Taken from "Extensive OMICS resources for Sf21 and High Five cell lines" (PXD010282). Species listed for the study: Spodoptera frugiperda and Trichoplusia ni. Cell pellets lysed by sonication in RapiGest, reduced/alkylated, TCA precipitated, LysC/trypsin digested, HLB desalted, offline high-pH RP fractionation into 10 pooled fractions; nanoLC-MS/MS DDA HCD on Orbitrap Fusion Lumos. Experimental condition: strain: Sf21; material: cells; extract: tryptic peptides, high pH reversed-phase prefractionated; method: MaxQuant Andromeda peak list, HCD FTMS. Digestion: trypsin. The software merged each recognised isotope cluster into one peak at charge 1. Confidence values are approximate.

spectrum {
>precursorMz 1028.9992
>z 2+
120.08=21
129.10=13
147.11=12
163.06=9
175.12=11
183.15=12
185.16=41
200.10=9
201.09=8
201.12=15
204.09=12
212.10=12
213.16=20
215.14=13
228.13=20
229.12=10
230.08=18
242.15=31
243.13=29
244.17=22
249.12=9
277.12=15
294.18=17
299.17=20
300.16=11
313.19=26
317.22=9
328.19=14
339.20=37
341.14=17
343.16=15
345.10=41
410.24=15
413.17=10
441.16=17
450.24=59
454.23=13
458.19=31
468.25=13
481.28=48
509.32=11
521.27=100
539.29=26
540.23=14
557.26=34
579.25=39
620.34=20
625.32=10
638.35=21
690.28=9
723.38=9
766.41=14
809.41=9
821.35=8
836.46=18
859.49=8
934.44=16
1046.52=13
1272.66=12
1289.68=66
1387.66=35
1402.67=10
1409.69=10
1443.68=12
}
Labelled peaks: 1289.68 -> y12-H3PO4; 481.28 -> y5-H3PO4; 185.16 -> a2; 345.10 -> internal DND; 579.25 -> y5; 1387.66 -> y12; 557.26 -> b5; 458.19 -> internal IDND; 313.19 -> y3-H3PO4; 244.17 -> y2; 213.16 -> b2; 836.46 -> y8-H3PO4; 341.14 -> internal PNE; 934.44 -> y8; 343.16 -> internal IDN; 328.19 -> b3; 540.23 -> b5-NH3; 129.10 -> y1-H2O; 454.23 -> internal LPNE; 147.11 -> y1; 690.28 -> y6-NH3; 723.38 -> y7-H3PO4; 821.35 -> y7
Candidate sequences:
  VIDNDLPNEILNQPAS[+79.9663]PK	98%
Monoisotopic mass: 2055.9878 Da
Error: -1.9 ppm
Intensity explained: 43%
Bonds covered: 9 of 17